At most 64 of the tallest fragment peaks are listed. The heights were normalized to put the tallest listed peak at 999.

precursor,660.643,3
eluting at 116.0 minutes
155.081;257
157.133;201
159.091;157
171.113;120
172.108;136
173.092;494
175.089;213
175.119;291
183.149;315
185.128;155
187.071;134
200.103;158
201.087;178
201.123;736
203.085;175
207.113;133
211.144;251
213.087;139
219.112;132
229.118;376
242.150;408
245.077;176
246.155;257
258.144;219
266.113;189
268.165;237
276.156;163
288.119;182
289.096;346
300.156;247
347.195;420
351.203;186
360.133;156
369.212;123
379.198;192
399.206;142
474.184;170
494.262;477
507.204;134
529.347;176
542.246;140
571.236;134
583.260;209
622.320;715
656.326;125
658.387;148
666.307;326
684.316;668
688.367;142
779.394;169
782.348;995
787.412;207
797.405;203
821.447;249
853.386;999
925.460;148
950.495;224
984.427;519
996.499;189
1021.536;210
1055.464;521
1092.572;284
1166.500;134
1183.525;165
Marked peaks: 276.156 = y2 +EK, 347.195 = y3 +A, 494.262 = y4 +F, 622.320 = y6 +GA, 782.348 = y7 +C(cam), 853.386 = y8 +A, 984.427 = y9 +M, 1055.464 = y10 +A, 1183.525 = y11 +Q, 173.092 = b2 +TA, 288.119 = b3 +D, 474.184 = b5 +EG, 571.236 = b6 +P, 684.316 = b7 +L, 797.405 = b8 +L, 925.460 = b9 +Q, 996.499 = b10 +A, 258.144 = y2-18, 1166.500 = y11-17, 583.260 = y11-18^2, 155.081 = b2-18, 666.307 = b7-18, 779.394 = b8-18, 656.326 = a7, 172.108 = internal QA-28, 175.089 = internal AM-28, 183.149 = internal PL-28, 187.071 = internal AD, 200.103 = internal QA, 201.087 = internal AE, 203.085 = internal AM, 211.144 = internal PL, 219.112 = internal AF, 242.150 = internal LQ, 245.077 = internal DE, 268.165 = internal GPL, 289.096 = internal AC(cam)G, 360.133 = internal AC(cam)GA
Sequence: TADEGPLLQAMAC(cam)GAFAEK
Certainty: 99%
Could also be: none in contention
Calculated mass: 1978.9128 Da
Share of listed intensity explained: 68%
Backbone bonds with an ion: 14 of 18
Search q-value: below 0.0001
Organism: Ruegeria pomeroyi
Precursor neutral mass: 1978.907 Da
Residues whose order the peaks leave open: T1-A2, E4-G5, G14-A15, E18-K19

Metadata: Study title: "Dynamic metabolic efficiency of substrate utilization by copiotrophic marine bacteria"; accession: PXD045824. The study's record names Alteromonas macleodii and Ruegeria pomeroyi DSS-3. Conditions of this sample: strain: DSS-3; material: cells; medium: acetate. The proteins underwent trypsin digestion. The spectra were recorded on Orbitrap Fusion.